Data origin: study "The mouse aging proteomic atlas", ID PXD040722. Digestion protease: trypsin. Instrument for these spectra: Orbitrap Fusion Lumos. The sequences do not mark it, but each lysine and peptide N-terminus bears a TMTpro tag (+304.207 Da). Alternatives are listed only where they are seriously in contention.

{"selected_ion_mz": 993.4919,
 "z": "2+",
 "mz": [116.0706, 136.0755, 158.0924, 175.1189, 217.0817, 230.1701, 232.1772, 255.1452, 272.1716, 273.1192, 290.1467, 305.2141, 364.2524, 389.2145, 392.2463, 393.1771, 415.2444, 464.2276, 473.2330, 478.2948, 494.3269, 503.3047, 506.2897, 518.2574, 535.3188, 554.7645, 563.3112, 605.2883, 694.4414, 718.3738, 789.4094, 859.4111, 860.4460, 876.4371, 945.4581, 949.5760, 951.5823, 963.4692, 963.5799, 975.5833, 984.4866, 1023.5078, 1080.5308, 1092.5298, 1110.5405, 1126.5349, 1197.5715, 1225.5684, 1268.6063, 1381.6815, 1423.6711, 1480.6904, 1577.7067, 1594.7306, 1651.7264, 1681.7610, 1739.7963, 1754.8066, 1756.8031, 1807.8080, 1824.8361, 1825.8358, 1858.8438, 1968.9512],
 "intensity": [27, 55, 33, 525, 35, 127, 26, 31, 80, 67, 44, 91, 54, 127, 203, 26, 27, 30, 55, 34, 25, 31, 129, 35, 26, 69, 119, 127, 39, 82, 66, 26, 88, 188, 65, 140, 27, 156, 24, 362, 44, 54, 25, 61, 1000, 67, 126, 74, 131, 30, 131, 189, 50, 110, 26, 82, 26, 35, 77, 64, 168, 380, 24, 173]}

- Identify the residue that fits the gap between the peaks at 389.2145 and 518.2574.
  That is a gap of 129.0429, so it matches glutamate (E) (residue mass 129.0426).

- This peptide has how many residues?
  Length: 16 residues.

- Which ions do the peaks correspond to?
  175.12 [y1 +R], 290.15 [y2 +D], 389.21 [y3 +V], 518.26 [y4 +E], 605.29 [y5 +S], 718.37 [y6 +I], 789.41 [y7 +A], 860.45 [y8 +A], 1023.51 [y9 +Y], 1110.54 [y10 +S], 1225.57 [y11 +D], 1423.67 [y13 +PT], 1480.69 [y14 +G], 1594.73 [y15 +N], 392.25 [b1 +S], 506.29 [b2 +N], 563.31 [b3 +G], 876.44 [b6 +PTD], 963.47 [b7 +S], 1126.53 [b8 +Y], 1197.57 [b9 +A], 1268.61 [b10 +A], 1381.68 [b11 +I], 158.09 [y1-NH3], 273.12 [y2-NH3], 1092.53 [y10-H2O], 1577.71 [y15-NH3], 859.41 [b6-NH3], 945.46 [b7-H2O], 364.25 [a1], 478.29 [a2], 535.32 [a3], 984.49 [parent-H2O++], 217.08 [internal-TD], 393.18 [internal-SYAA], 136.08 [imm. Y], 305.21 [whole tag]

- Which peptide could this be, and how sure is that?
  SNGPTDSYAAISEVDR
Assignment confidence: almost certain, 99%

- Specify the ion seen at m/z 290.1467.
  What appears at m/z 290.1467 is y2, namely the last 2 residues (DR), charge 1+.

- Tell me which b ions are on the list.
  b1, b2, b3, b6, b7, b8, b9, b10 and b11.

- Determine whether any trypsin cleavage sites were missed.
  No, none.

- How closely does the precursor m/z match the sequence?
  Taking 993.4904 as the calculated m/z, the error equals +1.5 ppm.